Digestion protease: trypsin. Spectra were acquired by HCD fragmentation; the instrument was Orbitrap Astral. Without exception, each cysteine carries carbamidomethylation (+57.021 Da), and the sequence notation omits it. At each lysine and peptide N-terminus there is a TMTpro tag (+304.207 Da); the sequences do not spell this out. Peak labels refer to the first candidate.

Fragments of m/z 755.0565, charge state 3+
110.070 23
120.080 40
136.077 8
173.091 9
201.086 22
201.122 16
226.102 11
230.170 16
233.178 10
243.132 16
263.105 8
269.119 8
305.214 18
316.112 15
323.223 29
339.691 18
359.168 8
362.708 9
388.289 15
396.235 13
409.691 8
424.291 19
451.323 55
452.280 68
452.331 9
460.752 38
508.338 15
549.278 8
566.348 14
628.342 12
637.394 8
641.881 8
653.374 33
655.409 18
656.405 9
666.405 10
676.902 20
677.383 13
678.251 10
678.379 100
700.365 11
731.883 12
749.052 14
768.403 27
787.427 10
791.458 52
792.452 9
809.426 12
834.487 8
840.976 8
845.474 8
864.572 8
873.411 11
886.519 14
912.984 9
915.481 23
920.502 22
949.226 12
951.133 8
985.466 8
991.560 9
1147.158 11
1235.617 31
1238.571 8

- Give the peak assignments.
  120.080 [immonium F] | 173.091 [int. EA-CO] | 201.086 [int. EA] | 243.132 [int. EL] | 263.105 [int. FD] | 305.214 [intact tag] | 316.112 [int. AED] | 424.291 [a1+] | 451.323 [y1+] | 452.280 [b1+] | 566.348 [y2+] | 653.374 [y3+] | 678.379 [b3+] | 749.052 [precursor-H2O+++] | 768.403 [y4+] | 791.458 [b4+] | 915.481 [y5+] | 920.502 [b5+] | 991.560 [b6+] | 1235.617 [b8+]

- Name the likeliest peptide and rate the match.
  * FPELEAEDIFDSDK 99%

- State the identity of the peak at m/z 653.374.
  The annotation at m/z 653.374 is y3+, which stands for the last 3 residues (SDK), charge 1+.

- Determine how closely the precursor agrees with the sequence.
  The mass error is -3.4 ppm, as the calculated m/z is 755.0590.